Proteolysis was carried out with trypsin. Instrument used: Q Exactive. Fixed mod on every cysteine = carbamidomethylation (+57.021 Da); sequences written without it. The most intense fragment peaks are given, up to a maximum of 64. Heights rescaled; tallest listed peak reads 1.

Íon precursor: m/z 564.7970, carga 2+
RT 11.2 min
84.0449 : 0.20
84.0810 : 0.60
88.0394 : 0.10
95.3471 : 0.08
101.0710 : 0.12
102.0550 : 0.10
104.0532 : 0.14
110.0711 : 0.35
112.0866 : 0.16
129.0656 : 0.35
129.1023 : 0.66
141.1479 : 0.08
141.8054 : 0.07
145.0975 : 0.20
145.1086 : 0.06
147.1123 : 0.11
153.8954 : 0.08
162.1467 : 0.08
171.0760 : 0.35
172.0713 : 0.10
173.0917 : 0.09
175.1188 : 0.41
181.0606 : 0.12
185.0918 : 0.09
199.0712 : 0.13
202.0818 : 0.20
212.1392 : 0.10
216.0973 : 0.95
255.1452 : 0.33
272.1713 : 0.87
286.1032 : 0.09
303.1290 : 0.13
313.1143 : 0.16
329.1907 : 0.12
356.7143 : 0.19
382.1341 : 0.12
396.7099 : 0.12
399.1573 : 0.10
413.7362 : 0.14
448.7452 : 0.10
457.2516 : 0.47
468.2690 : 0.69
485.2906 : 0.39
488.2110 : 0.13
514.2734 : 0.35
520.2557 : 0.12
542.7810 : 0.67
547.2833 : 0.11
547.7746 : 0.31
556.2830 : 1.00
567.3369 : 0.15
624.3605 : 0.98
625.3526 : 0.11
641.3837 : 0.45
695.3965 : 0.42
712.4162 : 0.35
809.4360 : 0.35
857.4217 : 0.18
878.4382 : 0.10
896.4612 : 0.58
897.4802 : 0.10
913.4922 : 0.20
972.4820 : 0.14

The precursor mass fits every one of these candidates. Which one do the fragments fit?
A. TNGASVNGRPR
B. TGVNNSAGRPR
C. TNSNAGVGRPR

Answer: C, TNSNAGVGRPR. b and y ion matches: 8 for A, 5 for B and 14 for C.

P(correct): 99%
Fragment assignments: prec-NH3++ 556.2830, y6-NH3+ 624.3605, b2+ 216.0973, y2+ 272.1713, y4-NH3+ 468.2690, y9-NH3+ 896.4612, y9++ 457.2516, y6+ 641.3837, y7-NH3+ 695.3965, y1+ 175.1188, y4+ 485.2906, y7+ 712.4162, int. AG 129.0656, y8-NH3+ 809.4360, y10++ 514.2734, y2-NH3+ 255.1452, int. NS 202.0818, y9+ 913.4922, y7++ 356.7143, b9+ 857.4217, imm. R-NH3 112.0866, y5-NH3+ 567.3369, y8++ 413.7362, b3+ 303.1290, b2-NH3+ 199.0712, b5+ 488.2110, int. AG-CO 101.0710, b4-H2O+ 399.1573, b3-NH3+ 286.1032